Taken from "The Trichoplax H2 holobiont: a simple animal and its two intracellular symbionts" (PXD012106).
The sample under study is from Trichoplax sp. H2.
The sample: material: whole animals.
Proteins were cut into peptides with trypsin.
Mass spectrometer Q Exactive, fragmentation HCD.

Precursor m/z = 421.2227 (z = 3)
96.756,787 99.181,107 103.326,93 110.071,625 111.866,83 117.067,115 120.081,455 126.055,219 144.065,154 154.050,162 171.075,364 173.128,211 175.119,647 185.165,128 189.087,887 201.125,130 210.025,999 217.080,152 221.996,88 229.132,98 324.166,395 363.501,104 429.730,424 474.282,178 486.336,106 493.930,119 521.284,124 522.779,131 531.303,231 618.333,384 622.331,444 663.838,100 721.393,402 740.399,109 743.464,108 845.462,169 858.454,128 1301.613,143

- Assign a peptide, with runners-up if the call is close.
  DTSIGGISGWIR (prob. 99%)

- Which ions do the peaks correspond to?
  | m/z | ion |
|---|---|
| 175.119 | y1 |
| 474.282 | y3 |
| 531.303 | y4 |
| 618.333 | y5 |
| 845.462 | y8 |
| 217.080 | b2 |
| 229.132 | y3-NH3^2+ |
| 189.087 | a2 |

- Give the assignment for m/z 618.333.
  The peak at m/z 618.333 is y5: the last 5 residues (SGWIR), charge 1+.

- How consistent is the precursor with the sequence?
  Taking 421.2227 as the calculated m/z, the error equals 0.0 ppm.